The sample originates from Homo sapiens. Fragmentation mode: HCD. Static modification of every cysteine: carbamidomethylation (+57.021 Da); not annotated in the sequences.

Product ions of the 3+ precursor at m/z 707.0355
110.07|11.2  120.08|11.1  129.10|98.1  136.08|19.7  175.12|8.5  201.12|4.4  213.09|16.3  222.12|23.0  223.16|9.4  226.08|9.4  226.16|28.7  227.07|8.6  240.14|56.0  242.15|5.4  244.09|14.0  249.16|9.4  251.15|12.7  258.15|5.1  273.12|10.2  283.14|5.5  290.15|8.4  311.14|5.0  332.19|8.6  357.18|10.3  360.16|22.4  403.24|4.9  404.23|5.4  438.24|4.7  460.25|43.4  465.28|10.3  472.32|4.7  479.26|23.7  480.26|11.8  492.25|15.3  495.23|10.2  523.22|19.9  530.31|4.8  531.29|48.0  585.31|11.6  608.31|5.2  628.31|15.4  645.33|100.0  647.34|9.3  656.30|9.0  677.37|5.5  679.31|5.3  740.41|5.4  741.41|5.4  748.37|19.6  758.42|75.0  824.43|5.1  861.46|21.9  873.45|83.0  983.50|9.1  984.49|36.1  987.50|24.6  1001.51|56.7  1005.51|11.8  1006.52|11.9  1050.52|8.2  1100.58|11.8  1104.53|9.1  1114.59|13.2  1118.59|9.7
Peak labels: [(120.08, "imm. F"), (136.08, "imm. Y"), (213.09, "int(PD)"), (226.16, "int(KP)"), (240.14, "b2-H2O"), (242.15, "b4(2+)"), (244.09, "int(QD)"), (258.15, "b2"), (273.12, "y2-NH3"), (283.14, "int(FY-CO)"), (290.15, "y2"), (311.14, "int(FY)"), (357.18, "int(IQD)"), (360.16, "int(PDF)"), (403.24, "y3"), (438.24, "int(PKPD)"), (460.25, "y4"), (465.28, "b4-H2O"), (492.25, "y9-H2O(2+)"), (523.22, "int(PDFY)"), (531.29, "y5"), (585.31, "int(PKPDF)"), (628.31, "y6-NH3"), (645.33, "y6"), (677.37, "b6-H2O"), (740.41, "y7-H2O"), (748.37, "int(PKPDFY)"), (758.42, "y7"), (824.43, "b7-H2O"), (873.45, "y8"), (983.50, "y9-H2O"), (984.49, "y9-NH3"), (987.50, "b8-H2O"), (1001.51, "y9"), (1005.51, "b8"), (1006.52, "b8 M+1"), (1100.58, "b9-H2O"), (1114.59, "y10"), (1118.59, "b9")]
Best hit: EKPKPDFYIQDINAGLRD
Certainty: 0.99
Alternative assignments: -
Modified residues: none; Chemical formula: C95H147N25O30; Mass error: +4.8 ppm; Backbone bonds with an ion: 11 of 17; Protein: tRNA:m(4)X modification enzyme TRM13 homolog (TRMT13, Q9NUP7); Species: Homo sapiens; Measured neutral mass: 2118.085 Da; Residues whose order the peaks leave open: E1-K2, P3-K4, P5-Y8, R17-D18